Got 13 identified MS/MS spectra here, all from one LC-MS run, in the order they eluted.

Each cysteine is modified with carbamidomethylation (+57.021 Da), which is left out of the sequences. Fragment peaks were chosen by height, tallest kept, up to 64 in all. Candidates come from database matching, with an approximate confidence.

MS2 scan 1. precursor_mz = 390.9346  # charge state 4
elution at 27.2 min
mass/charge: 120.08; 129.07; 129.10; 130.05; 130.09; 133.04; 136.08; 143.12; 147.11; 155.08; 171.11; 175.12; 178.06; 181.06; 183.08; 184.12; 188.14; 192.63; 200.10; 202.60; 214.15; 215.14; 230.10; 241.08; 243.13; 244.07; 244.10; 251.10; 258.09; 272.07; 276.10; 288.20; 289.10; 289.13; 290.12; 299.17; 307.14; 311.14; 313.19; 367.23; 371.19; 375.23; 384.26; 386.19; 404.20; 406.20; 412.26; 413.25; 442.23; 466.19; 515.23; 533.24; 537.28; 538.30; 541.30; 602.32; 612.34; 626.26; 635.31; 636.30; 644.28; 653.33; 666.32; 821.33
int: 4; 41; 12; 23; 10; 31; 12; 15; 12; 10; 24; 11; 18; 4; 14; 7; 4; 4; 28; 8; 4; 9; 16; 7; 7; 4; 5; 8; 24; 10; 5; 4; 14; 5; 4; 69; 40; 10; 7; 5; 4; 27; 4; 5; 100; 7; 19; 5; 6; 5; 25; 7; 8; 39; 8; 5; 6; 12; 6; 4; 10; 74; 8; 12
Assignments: 129.10 is y1-18, 130.09 is y1-17, 133.04 is imm C(cam), 143.12 is a2, 147.11 is y1, 171.11 is b2, 202.60 is y3^2+, 289.13 is y2-18, 290.12 is y2-17, 299.17 is b3, 307.14 is y2, 313.19 is internal AQL, 371.19 is internal QLE, 384.26 is a4, 386.19 is y3-18, 404.20 is y3, 412.26 is b4, 442.23 is internal AQLE, 515.23 is y4-18, 533.24 is y4, 541.30 is b5, 612.34 is b6, 821.33 is y6
First choice: VAQLEAQCQEPCK 0.99
Intensity explained: 46%
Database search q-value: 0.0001
From protein: Fibrinogen gamma chain (FGG, P02679)
Species: Homo sapiens
Residues the ladder does not order: V1-A2, C8-Q9

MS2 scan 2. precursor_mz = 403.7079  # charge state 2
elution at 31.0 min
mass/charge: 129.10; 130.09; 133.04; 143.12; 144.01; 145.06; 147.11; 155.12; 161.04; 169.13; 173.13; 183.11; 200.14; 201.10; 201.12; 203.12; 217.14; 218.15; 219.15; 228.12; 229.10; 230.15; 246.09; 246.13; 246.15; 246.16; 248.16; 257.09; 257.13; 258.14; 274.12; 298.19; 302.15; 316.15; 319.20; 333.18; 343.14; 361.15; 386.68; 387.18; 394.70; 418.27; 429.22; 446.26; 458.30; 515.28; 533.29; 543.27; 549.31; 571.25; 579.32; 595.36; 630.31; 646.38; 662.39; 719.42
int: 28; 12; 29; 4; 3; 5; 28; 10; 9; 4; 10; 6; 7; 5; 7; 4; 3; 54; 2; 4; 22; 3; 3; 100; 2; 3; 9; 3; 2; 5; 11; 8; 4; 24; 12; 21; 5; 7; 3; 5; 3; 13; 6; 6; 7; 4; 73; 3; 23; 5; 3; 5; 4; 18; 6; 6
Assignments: 129.10 is y1-18, 130.09 is y1-17, 133.04 is a1, 147.11 is y1, 200.14 is y2-18, 201.12 is y2-17, 218.15 is y2, 246.13 is a2, 258.14 is y5-18^2+, 274.12 is b2, 316.15 is y3-17, 333.18 is y3, 343.14 is b3-18, 361.15 is b3, 394.70 is precursor-18^2+, 446.26 is y4, 515.28 is y5-18, 533.29 is y5, 571.25 is b5-18, 646.38 is y6
First choice: CLSLDAK 0.99
Intensity explained: 67%
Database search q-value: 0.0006
From protein: Oxidized low-density lipoprotein receptor 1 (OLR1, P78380)
Species: Homo sapiens
Residues the ladder does not order: none

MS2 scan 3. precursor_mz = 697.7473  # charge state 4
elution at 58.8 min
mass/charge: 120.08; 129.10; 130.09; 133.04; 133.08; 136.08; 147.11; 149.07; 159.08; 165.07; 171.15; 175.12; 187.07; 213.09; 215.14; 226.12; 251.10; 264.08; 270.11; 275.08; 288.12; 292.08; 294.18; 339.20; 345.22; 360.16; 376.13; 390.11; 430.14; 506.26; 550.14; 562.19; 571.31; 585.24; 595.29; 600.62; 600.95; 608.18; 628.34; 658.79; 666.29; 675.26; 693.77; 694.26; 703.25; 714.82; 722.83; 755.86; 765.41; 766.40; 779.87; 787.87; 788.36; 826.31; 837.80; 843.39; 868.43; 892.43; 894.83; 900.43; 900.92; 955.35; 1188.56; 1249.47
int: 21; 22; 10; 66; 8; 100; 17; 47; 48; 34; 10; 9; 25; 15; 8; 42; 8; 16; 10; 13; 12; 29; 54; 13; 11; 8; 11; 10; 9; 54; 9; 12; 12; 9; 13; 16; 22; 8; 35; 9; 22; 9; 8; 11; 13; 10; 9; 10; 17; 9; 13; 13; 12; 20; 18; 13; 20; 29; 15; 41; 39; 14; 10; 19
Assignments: 120.08 is imm F, 129.10 is y1-18, 130.09 is y1-17, 133.04 is imm C(cam), 136.08 is imm Y, 147.11 is y1, 159.08 is a2, 187.07 is b2, 270.11 is b3-18, 288.12 is b3, 294.18 is y2, 360.16 is internal PDF, 376.13 is internal TCN, 390.11 is internal NCD, 430.14 is b4-18, 506.26 is y4, 562.19 is b5, 666.29 is y5, 693.77 is y10^2+, 694.26 is y10^2+ 13C, 826.31 is y6, 837.80 is y12^2+, 894.83 is y13^2+, 955.35 is y7, 1249.47 is y9
First choice: DATCNCDYNCQHYMECCPDFK 0.99
Intensity explained: 48%
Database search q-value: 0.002
From protein: Proteoglycan 4 (PRG4, Q92954)
Species: Homo sapiens
Residues the ladder does not order: D1-A2, C4-N5, C6-Y8, C10-Q11, Y13-M14, P18-D19

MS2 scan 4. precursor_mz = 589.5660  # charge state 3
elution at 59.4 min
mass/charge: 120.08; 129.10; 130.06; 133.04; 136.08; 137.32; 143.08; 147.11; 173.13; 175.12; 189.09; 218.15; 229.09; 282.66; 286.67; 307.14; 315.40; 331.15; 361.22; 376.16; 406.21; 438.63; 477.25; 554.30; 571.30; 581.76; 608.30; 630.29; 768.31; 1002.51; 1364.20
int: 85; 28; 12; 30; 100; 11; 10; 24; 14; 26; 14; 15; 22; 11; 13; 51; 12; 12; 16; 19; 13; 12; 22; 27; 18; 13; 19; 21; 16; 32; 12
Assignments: 120.08 is imm F, 129.10 is y1-18, 133.04 is imm C(cam), 136.08 is imm Y, 147.11 is y1, 229.09 is b2, 307.14 is y2, 376.16 is b3, 406.21 is y3, 477.25 is y4, 608.30 is y5, 768.31 is y6
First choice: NNFESEDYCMAVCK 0.99
Intensity explained: 59%
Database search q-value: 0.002
From protein: Amyloid beta precursor like protein 2 (APLP2, Q06481)
Species: Homo sapiens
Residues the ladder does not order: E4-Y8

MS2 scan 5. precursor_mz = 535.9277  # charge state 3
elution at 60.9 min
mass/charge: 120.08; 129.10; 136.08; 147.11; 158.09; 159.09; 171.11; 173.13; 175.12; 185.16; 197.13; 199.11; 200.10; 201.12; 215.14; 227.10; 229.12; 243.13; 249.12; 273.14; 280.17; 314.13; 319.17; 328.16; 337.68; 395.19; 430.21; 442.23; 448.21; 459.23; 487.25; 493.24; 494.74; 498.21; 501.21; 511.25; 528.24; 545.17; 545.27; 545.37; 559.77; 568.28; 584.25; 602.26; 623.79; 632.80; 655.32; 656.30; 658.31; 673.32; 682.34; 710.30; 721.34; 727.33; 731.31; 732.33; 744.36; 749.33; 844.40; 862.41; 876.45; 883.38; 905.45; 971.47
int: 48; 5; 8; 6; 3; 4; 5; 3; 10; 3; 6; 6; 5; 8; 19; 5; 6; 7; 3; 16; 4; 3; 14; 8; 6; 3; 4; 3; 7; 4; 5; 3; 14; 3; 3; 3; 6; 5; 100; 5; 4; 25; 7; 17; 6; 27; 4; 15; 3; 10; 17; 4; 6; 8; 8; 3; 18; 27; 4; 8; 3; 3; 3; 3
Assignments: 120.08 is imm F, 158.09 is y1-17, 171.11 is a2, 175.12 is y1, 197.13 is internal PV, 199.11 is b2, 200.10 is internal AQ, 227.10 is internal PE, 273.14 is y5^2+, 280.17 is b3-18, 314.13 is internal PES, 319.17 is y3, 328.16 is y6-18^2+, 430.21 is y4-18, 442.23 is b5, 448.21 is y4, 501.21 is internal PVGSC, 528.24 is y5-17, 545.27 is y5, 584.25 is b6-18, 602.26 is b6, 655.32 is y6-18, 656.30 is y6-17, 673.32 is y6, 721.34 is a7, 727.33 is y7-17, 731.31 is b7-18, 744.36 is y7, 749.33 is b7, 844.40 is b8-18, 862.41 is b8
First choice: TPVGSCFLAQPESGR 0.99
Intensity explained: 63%
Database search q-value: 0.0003
From protein: Integrin alpha-IIb (ITGA2B, P08514)
Species: Homo sapiens
Residues the ladder does not order: T1-P2, V3-S5, S13-G14

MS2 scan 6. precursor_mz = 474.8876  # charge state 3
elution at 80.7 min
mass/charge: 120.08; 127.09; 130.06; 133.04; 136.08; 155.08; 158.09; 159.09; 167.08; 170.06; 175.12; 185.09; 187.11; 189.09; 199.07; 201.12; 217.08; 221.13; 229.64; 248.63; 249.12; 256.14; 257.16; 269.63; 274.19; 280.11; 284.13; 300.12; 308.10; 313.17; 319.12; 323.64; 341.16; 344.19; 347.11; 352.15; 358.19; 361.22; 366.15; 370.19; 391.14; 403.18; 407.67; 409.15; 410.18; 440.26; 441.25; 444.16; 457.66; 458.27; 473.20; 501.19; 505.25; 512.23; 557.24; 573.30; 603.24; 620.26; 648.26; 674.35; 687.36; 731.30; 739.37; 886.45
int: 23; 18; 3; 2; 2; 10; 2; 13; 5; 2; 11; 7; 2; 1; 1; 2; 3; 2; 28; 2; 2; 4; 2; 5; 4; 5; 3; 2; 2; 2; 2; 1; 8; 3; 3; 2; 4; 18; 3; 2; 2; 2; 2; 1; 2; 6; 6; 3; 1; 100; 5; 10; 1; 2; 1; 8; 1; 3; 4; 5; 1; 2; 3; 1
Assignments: 120.08 is imm F, 127.09 is a2, 133.04 is imm C(cam), 155.08 is b2, 158.09 is y1-17, 159.09 is imm W, 167.08 is internal PS-18, 175.12 is y1, 185.09 is internal PS, 187.11 is internal SV, 189.09 is internal TD-28, 199.07 is internal TD-18, 217.08 is internal TD, 221.13 is y4-17^2+, 229.64 is y4^2+, 249.12 is internal FT, 257.16 is y2-17, 274.19 is y2, 280.11 is internal CF-28, 300.12 is internal DPS, 308.10 is internal CF, 313.17 is a3, 319.12 is internal WC-28, 341.16 is b3, 344.19 is y3-17, 347.11 is internal WC, 361.22 is y3, 391.14 is internal CFT-18, 409.15 is internal CFT, 440.26 is y4-18, 441.25 is y4-17, 458.27 is y4, 473.20 is a4, 501.19 is b4, 573.30 is y5, 620.26 is a5, 648.26 is b5, 674.35 is y6, 731.30 is b6-18
First choice: GPWCFTTDPSVR 0.99
Intensity explained: 86%
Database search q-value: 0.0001
From protein: Plasminogen (PLG, P00747)
Species: Homo sapiens
Residues the ladder does not order: G1-P2

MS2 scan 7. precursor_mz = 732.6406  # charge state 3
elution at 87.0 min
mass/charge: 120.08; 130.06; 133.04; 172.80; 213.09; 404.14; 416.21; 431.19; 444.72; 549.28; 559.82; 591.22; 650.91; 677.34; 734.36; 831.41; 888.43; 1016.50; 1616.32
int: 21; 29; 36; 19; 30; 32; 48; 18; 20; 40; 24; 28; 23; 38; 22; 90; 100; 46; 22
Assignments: 120.08 is imm F, 133.04 is imm C(cam), 213.09 is internal DP, 404.14 is internal CGW, 416.21 is y7^2+, 431.19 is internal PDFA, 444.72 is y8^2+, 549.28 is y4, 591.22 is internal PDFAC, 677.34 is y5, 734.36 is y6, 831.41 is y7, 888.43 is y8, 1016.50 is y9
First choice: ADPDFACGWCQGPGQCTLR 0.90
Intensity explained: 83%
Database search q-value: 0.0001
From protein: Plexin-A4 (PLXNA4, Q9HCM2)
Species: Homo sapiens
Residues the ladder does not order: A1-C10, C16-R19

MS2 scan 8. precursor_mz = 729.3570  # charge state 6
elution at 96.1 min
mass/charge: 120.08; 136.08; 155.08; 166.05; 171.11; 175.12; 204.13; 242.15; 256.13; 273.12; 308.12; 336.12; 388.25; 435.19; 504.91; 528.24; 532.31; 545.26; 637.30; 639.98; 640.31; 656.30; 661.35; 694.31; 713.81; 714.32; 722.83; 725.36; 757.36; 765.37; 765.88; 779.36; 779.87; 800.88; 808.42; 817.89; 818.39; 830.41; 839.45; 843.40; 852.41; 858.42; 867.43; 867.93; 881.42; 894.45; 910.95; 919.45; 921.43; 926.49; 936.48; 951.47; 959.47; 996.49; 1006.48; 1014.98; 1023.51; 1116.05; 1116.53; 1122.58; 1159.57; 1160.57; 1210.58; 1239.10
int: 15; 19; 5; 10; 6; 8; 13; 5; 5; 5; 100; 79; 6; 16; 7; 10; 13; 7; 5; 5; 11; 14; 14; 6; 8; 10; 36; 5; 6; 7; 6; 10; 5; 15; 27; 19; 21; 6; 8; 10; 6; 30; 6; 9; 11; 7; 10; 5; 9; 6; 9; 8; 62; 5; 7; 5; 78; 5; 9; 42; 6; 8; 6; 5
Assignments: 120.08 is imm F, 136.08 is imm Y, 171.11 is a2, 175.12 is y1, 273.12 is internal TGN, 336.12 is internal GYD, 528.24 is internal PGTSGQ, 637.30 is b12^2+, 639.98 is y16^3+, 694.31 is b13^2+, 713.81 is b14-18^2+, 714.32 is b14-17^2+, 722.83 is b14^2+, 725.36 is y11^2+, 779.36 is b15^2+, 817.89 is y13^2+, 818.39 is y13^2+ 13C, 843.40 is b16^2+, 858.42 is y23^3+, 867.43 is y14^2+, 867.93 is y14^2+ 13C, 910.95 is y15^2+, 959.47 is y16^2+, 1014.98 is y17-17^2+, 1023.51 is y17^2+, 1116.05 is y19^2+, 1159.57 is y20^2+
First choice: TPFVTHPGYDTGNGIQLPGTSGQQPSVGQQMIFEEHGFRR 0.90
Intensity explained: 52%
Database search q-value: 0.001
From protein: Fibronectin (FN1, P02751)
Species: Homo sapiens
Residues the ladder does not order: T1-G12, P18-T20, G22-Q23, G28-Q29, Q30-R39

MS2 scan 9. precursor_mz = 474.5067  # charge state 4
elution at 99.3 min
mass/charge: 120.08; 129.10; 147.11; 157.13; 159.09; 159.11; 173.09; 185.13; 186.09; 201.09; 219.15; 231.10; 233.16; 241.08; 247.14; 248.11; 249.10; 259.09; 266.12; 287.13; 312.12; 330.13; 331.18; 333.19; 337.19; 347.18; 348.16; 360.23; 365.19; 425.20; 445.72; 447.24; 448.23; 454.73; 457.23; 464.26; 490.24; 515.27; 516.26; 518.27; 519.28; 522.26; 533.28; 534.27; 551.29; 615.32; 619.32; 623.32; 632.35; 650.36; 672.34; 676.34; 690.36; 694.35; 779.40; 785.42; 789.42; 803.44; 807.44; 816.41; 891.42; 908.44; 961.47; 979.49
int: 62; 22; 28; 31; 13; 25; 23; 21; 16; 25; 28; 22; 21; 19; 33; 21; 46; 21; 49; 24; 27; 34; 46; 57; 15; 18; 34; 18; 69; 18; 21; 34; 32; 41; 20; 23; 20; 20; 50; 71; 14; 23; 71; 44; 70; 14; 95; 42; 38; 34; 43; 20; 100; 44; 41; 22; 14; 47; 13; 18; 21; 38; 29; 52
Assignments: 129.10 is y1-18, 147.11 is y1, 157.13 is internal AL-28, 159.09 is imm W, 173.09 is internal AT, 185.13 is internal AL, 186.09 is internal GQ, 201.09 is internal EA, 231.10 is internal EE-28, 241.08 is internal EE-18, 248.11 is b2-18, 249.10 is b2-17, 259.09 is internal EE, 266.12 is b2, 287.13 is internal TGQ, 312.12 is internal EEA-18, 330.13 is internal EEA, 333.19 is y2, 347.18 is b3-18, 348.16 is b3-17, 365.19 is b3, 445.72 is b8-18^2+, 447.24 is b4-17, 454.73 is b8^2+, 464.26 is b4, 490.24 is b9^2+, 518.27 is y4, 533.28 is b5-18, 534.27 is b5-17, 551.29 is b5, 619.32 is y5, 623.32 is y11^2+, 632.35 is b6-18, 650.36 is b6, 672.34 is y6-18, 690.36 is y6, 779.40 is b7, 785.42 is y7-18, 803.44 is y7, 891.42 is b8-17, 908.44 is b8, 961.47 is b9-18, 979.49 is b9
First choice: QHVVSVEEALLATGQWK 0.99
Intensity explained: 75%
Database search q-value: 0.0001
From protein: Thrombospondin-1 (THBS1, P07996)
Species: Homo sapiens
Residues the ladder does not order: Q1-H2, G14-Q15

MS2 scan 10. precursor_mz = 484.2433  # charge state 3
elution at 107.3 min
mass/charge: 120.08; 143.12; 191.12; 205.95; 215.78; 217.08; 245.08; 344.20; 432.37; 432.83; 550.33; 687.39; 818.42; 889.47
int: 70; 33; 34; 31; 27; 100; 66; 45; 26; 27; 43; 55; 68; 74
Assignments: 120.08 is imm F, 217.08 is a2, 245.08 is b2, 344.20 is y5^2+, 550.33 is y4, 687.39 is y5, 818.42 is y6, 889.47 is y7
First choice: DEFAVAMHLVYR 0.90
Intensity explained: 74%
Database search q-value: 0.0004
From protein: Epidermal growth factor receptor substrate 15-like 1 (EPS15L1, Q9UBC2)
Species: Homo sapiens
Residues the ladder does not order: D1-E2, F3-V5, L9-R12

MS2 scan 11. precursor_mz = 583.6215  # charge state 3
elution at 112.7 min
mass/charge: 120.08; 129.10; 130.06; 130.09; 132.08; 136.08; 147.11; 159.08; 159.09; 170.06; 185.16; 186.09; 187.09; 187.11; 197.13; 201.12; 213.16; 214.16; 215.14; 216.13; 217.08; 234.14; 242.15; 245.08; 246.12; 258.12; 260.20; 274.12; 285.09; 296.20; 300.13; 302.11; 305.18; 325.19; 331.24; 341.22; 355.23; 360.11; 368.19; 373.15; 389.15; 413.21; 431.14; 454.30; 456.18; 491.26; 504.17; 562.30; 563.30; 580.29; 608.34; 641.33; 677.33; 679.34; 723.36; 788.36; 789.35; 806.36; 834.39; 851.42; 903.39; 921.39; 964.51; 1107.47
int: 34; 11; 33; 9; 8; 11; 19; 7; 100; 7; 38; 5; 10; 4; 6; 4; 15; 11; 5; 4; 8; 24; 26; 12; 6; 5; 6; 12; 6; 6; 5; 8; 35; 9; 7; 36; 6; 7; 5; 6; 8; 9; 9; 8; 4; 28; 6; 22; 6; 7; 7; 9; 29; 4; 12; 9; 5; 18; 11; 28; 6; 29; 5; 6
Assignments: 129.10 is y1-18, 130.09 is y1-17, 147.11 is y1, 159.08 is internal AS, 159.09 is imm W, 185.16 is a2, 197.13 is internal LT-18, 213.16 is b2, 214.16 is internal LQ-28, 215.14 is internal LT, 216.13 is y2-18, 217.08 is internal DE-28, 234.14 is y2, 242.15 is internal LQ, 245.08 is internal DE, 246.12 is internal SW-28, 258.12 is internal AW, 274.12 is internal SW, 302.11 is internal WD, 305.18 is y3, 341.22 is b3, 355.23 is internal LQL, 360.11 is internal DED, 373.15 is internal DAW, 389.15 is internal SWD, 431.14 is internal DEDA, 454.30 is b4, 491.26 is y4, 562.30 is y5, 677.33 is y6, 806.36 is y7, 921.39 is y8, 1107.47 is y9
First choice: VLQLTSWDEDAWASK 0.99
Intensity explained: 66%
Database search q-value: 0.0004
From protein: Vinculin (VCL, P18206)
Species: Homo sapiens
Residues the ladder does not order: V1-L2, T5-S6

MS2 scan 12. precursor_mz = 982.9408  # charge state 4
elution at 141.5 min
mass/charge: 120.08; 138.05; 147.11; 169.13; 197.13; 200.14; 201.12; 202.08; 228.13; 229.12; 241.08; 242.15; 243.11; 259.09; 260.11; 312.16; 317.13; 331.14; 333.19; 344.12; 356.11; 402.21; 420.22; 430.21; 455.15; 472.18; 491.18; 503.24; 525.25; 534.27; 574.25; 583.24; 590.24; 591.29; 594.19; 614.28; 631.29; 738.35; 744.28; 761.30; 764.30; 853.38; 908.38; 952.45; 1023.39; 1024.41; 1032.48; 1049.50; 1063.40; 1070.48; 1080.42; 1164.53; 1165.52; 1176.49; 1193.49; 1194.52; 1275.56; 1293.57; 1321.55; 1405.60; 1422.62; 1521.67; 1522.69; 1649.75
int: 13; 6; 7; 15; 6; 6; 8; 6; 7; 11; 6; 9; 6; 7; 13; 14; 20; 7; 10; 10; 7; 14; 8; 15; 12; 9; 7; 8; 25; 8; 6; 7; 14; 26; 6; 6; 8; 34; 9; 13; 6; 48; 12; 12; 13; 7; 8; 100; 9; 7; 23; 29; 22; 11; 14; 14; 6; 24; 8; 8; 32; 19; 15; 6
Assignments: 120.08 is imm F, 147.11 is y1, 169.13 is internal PV-28, 197.13 is internal PV, 200.14 is internal NL-28, 201.12 is internal DL-28, 202.08 is internal SN, 228.13 is internal NL, 229.12 is internal DL, 241.08 is internal EE-18, 242.15 is internal IQ, 243.11 is internal QN, 259.09 is internal EE, 260.11 is b2, 312.16 is internal DPV, 317.13 is b3, 331.14 is internal CGL, 333.19 is y2, 344.12 is internal NND, 402.21 is y3-18, 420.22 is y3, 430.21 is b4, 472.18 is internal QNND, 525.25 is y9^2+, 534.27 is y4, 574.25 is y5-17, 590.24 is b5, 591.29 is y5, 738.35 is y6, 744.28 is b7-17, 761.30 is b7, 853.38 is y7, 908.38 is b8, 952.45 is y8, 1023.39 is b9, 1032.48 is y9-17, 1049.50 is y9, 1063.40 is b10-17, 1080.42 is b10, 1164.53 is y10, 1176.49 is b11-17, 1193.49 is b11, 1275.56 is y11-18, 1293.57 is y11, 1321.55 is b12, 1405.60 is y12-17, 1422.62 is y12, 1521.67 is y13, 1649.75 is y14
First choice: VCGLCGNFDGIQNNDLTSSNLQVEEDPVDFGNSWK 0.99
Intensity explained: 84%
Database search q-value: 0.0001
From protein: von Willebrand factor (VWF, P04275)
Species: Homo sapiens
Residues the ladder does not order: V1-C2, G6-N7, N13-L21

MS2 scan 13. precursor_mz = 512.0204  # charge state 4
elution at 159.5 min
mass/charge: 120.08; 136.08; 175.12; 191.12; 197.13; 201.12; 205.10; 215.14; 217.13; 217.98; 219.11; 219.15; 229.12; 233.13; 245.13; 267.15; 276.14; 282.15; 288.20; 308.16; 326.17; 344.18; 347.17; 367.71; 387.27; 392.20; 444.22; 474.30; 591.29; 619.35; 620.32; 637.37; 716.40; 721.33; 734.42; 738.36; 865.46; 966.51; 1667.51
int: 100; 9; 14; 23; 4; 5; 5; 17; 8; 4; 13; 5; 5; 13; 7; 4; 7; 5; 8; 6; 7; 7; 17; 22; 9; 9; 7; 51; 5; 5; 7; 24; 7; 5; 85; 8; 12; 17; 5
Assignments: 120.08 is imm F, 136.08 is imm Y, 175.12 is y1, 191.12 is a2, 197.13 is internal LT-18, 201.12 is internal VE-28, 215.14 is internal LT, 217.13 is internal PF-28, 219.11 is b2, 229.12 is internal VE, 245.13 is internal PF, 276.14 is internal FQ, 288.20 is y2, 326.17 is internal ELT-18, 344.18 is internal ELT, 347.17 is b3, 367.71 is y6^2+, 387.27 is y3, 392.20 is internal PFF, 444.22 is b4, 474.30 is y4, 591.29 is b5, 619.35 is y5-18, 637.37 is y5, 721.33 is b6-17, 734.42 is y6, 738.36 is b6, 865.46 is y7, 966.51 is y8
First choice: AFQPFFVELTMPYSVIR 0.99
Intensity explained: 89%
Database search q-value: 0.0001
Residues the ladder does not order: A1-F2, V7-L9

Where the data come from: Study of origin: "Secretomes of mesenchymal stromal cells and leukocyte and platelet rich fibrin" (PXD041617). Sample from Homo sapiens. Recorded for this sample: material: L-PRF conditioned medium; extract: conditioned medium, 3 kDa ultrafiltration. Enzyme used for proteolysis: trypsin. The instrument was LTQ Orbitrap Elite, and the fragmentation method was HCD.